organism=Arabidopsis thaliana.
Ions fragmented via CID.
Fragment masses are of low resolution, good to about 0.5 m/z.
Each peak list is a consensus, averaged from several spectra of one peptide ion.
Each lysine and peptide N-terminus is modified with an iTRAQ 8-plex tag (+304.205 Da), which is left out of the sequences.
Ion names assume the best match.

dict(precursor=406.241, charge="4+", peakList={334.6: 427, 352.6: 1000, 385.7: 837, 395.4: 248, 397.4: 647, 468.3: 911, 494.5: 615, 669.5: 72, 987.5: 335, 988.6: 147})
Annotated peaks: b1 +Y (468.3), b6 (987.5), b6++ (494.5), y5-H2O++ (395.4), b6 M+1 (988.6)
Top candidate: YVTFDGLAK
Estimated confidence: 0.90
Also possible: none
Modifications: only the fixed ones | Molecular formula: C62[13C]14H120N16[15N]2O20 | Monoisotopic mass: 1620.9337 Da | Share of listed intensity explained: 43% | Bond coverage: 2 of 8 | Protein match: Chloroplast stem-loop binding protein of 41 kDa b, chloroplastic (CSP41B, Q9SA52)